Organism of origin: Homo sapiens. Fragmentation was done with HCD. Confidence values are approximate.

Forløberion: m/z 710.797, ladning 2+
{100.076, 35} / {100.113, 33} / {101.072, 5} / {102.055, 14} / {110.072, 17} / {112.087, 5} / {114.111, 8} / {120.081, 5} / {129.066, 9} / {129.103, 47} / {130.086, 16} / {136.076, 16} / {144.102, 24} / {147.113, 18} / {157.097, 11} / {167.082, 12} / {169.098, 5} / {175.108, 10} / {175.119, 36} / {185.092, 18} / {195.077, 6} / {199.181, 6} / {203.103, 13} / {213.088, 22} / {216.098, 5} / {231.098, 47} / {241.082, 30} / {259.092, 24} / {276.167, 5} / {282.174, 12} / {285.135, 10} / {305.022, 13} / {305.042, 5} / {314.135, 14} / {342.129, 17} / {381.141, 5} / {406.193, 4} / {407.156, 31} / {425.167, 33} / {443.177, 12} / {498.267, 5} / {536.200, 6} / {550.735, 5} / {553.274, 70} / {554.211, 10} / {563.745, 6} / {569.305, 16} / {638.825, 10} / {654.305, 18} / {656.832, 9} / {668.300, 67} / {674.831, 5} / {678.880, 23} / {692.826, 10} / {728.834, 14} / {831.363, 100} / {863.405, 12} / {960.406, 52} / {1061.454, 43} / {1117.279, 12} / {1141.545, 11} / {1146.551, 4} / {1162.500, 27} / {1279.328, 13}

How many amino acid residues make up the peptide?
12 amino acid residues.

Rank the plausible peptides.
- EETTEYDGGYTR - 99%

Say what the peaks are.
175.12	y1+
276.17	y2+
553.27	y5+
668.30	y6+
831.36	y7+
960.41	y8+
1061.45	y9+
1162.50	y10+
259.09	b2+
241.08	b2-H2O+
342.13	b3-H2O+
443.18	b4-H2O+
102.06	a1+
231.10	a2+
175.11	internal-TT-CO
185.09	internal-TT-H2O
203.10	internal-TT
112.09	imm R-NH3
136.08	imm Y